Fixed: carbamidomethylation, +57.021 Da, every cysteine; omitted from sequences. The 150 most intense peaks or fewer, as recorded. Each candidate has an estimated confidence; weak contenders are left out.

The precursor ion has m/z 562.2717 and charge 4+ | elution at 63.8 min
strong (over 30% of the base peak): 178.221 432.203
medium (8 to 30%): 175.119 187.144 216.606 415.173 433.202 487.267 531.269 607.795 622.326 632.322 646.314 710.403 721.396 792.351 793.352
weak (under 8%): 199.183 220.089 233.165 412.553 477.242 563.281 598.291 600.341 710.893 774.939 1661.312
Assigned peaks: 175.119: y(1); 432.203: y(3); 216.606: y(3)²⁺; 531.269: y(4); 632.322: y(5); 792.351: y(6); 415.173: y(3)-NH3; 598.291: b(9)-H2O²⁺; 433.202: y(3)+i; 793.352: y(6)+i
Shortlist:
#1 QHAQK(+114.04)MVEFLQCTVPCR, 0.90
Modified residues: a diglycine remnant of ubiquitin on K5
Molecular formula: C94H152N30O28S3
Mass error: +1.0 ppm
Explained intensity: 51%
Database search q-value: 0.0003
Protein: 60S ribosomal export protein NMD3 (NMD3, Q96D46)
Location: 203-219

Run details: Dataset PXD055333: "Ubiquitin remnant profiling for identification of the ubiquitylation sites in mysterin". In terms of species, the sample is from Homo sapiens. Experimental condition: strain: HEK293T; material: cells; genotype: mysterin RING finger mutant (H4014N) overexpression; extract: K-ε-GG ubiquitin remnant peptide enrichment. Cleaved with trypsin. Instrument and fragmentation method: Orbitrap Fusion Lumos, HCD.